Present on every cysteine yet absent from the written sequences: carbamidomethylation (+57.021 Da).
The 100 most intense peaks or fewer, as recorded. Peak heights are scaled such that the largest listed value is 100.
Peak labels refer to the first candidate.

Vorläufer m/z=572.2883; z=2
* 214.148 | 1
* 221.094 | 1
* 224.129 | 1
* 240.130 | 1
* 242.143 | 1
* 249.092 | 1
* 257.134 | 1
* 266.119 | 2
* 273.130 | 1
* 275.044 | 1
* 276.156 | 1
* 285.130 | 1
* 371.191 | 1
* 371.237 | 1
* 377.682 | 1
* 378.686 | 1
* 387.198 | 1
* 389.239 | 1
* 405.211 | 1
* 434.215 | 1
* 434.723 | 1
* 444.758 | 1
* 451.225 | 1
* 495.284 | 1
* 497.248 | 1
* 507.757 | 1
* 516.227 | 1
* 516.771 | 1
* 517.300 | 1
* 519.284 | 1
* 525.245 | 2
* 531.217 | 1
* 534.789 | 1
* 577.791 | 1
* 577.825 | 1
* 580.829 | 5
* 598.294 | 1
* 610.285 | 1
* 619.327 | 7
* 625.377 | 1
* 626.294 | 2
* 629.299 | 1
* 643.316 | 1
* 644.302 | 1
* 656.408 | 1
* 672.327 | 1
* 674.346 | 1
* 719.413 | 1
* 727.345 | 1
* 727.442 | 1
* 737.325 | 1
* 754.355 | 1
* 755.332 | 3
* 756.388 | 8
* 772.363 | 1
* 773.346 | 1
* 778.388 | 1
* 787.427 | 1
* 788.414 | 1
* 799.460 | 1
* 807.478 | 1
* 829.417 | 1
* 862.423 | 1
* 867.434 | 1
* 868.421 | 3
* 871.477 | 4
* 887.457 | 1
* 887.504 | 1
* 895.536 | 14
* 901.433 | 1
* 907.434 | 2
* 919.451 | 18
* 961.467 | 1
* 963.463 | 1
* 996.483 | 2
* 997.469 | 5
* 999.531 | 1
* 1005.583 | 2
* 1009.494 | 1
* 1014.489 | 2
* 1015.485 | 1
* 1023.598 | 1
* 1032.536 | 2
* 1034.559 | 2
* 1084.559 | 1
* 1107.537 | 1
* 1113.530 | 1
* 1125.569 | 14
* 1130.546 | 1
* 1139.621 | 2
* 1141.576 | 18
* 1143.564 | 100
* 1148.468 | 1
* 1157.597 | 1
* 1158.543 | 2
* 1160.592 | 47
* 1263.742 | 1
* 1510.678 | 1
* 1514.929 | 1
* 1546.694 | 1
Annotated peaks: y2+ (276.156) | y3+ (389.239) | y5+ (619.327) | y6+ (756.388) | y7+ (919.451) | y8+ (1032.536) | y8++ (516.771) | b4+ (525.245) | b5+ (626.294) | b6+ (755.332) | b7+ (868.421) | b8+ (997.469) | y7-H2O+ (901.433) | y7-H2O++ (451.225) | b6-H2O+ (737.325) | a4+ (497.248) | a5+ (598.294) | a6+ (727.345) | precursor+ (1143.564)
Candidate sequences: {"[Gln->pyro-Glu]-QIYHTELEK": "secure, 99%"}
Formula: C52H78N12O17
Precursor mass error: +1.1 ppm
Explained intensity: 49%
Bonds covered: 8 of 8
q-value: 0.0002
Order not shown by the fragments: none

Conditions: Biological source: Mus musculus. Protein digestion was performed with trypsin. Instrument of acquisition: timsTOF Pro 2. Peaks come from MaxQuant's processed lists, in which most multiply charged fragments are given as 1+.